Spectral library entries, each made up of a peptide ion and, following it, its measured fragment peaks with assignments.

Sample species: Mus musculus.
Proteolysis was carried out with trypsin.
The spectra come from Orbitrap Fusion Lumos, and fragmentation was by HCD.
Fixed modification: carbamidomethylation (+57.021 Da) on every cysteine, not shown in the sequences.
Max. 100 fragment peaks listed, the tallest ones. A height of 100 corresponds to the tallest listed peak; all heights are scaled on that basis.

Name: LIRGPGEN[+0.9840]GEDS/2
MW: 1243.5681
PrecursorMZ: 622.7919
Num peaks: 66
124.910 4
129.102 18
136.076 8
138.311 5
155.082 6 GP internal
173.493 58
176.125 5
178.053 20
187.072 8 GE internal
199.181 68 a2
203.066 30 y2-H2O
210.026 89
211.009 62
221.077 56 y2
227.176 16 b2
234.221 6
245.079 7 EN[+0.9840] internal
284.089 9 GEN[+0.9840]-H2O internal
294.182 7
296.655 7
302.099 31 GEN[+0.9840] internal
307.971 7
314.099 8
329.183 7
332.108 11 y3-H2O
380.385 6
383.278 35 b3
397.215 8
397.278 6
412.305 6 a4
417.127 32 N[+0.9840]GED internal
440.294 14 b4
448.236 12 b9++
456.250 10
510.221 10
512.268 8
514.609 9
522.170 9 y5
537.361 11 b5
561.766 10 b11-NH3++
570.274 14 b11++
594.373 20 b6
604.801 7
605.303 9
612.279 9
613.791 10 parent-H2O++
695.422 20 a7
705.409 8 b7-H2O
723.418 100 b7
723.549 10
741.433 10
757.274 8
798.339 13
822.402 8
838.445 42 b8
862.313 9 y9
867.470 9 a9
895.468 55 b9
911.434 8
913.366 37
922.271 8
996.522 21 a10
1018.415 44 y10
1024.511 43 b10
1026.475 9
1139.528 8 b11
Confidence: confident

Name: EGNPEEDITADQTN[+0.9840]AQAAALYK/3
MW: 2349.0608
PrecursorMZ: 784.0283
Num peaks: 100
129.101 14 y1-H2O
130.086 7 y1-NH3
133.060 11
136.075 7 Y immonium
147.112 17 y1
159.076 12 a2
160.042 6
169.060 15 b2-H2O
173.091 11 TA internal
173.498 31
178.052 11
187.071 17 b2
199.107 7 PE-CO internal
201.124 6
210.024 37
211.008 6
212.041 13
227.102 19 PE internal
236.039 7
238.082 6
244.093 20 DQ internal
250.056 8
265.013 27
283.103 34 b3-H2O
286.056 7
288.118 15 TAD internal
301.113 22 b3
305.146 7
310.176 39 y2
312.156 7
315.130 9 ADQ internal
356.144 23 PEE internal
380.155 5 b4-H2O
381.142 9 b4-NH3
398.167 6 b4
416.178 10 TADQ internal
423.261 22 y3
453.156 6
471.172 42 PEED internal
484.204 13
490.262 6
494.297 25 y4
501.242 9
509.198 11 b5-H2O
510.181 7 b5-NH3
526.278 12 y10++
527.211 7 b5
528.243 7
530.249 6
556.261 6
565.334 23 y5
581.298 7 y11-H2O++
581.803 9 y11-H2O++ iso1
584.256 17 PEEDI internal
588.275 16
630.300 9
636.371 42 y6
639.223 6 b6-NH3
641.320 8
656.253 18 b6
667.293 10
672.317 11
678.318 8
685.306 9 PEEDIT internal
692.304 6
724.860 6 y14-H2O++
725.351 6 y14-NH3++
738.322 5
746.421 7
747.405 19 y7-NH3
753.273 13 b7-H2O
764.431 49 y7
766.322 5
771.282 21 b7
774.854 7
835.463 20 y8
856.371 10 a8
866.351 9 b8-H2O
867.339 14 b8-NH3
871.373 11
884.367 29 b8
931.452 8
932.479 9
933.469 6 y9-NH3
950.495 100 y9
967.399 12 b9-H2O
985.415 12 b9
1016.480 7 y19-H2O++
1030.514 7
1033.538 8 y10-H2O
1038.433 8 b10-H2O
1051.545 64 y10
1053.532 7
1121.577 6
1144.569 8
1145.553 7
1162.584 15 y11-NH3
1171.498 6 b11
1179.591 7 y11
1276.617 6 y12-H2O
Confidence: confident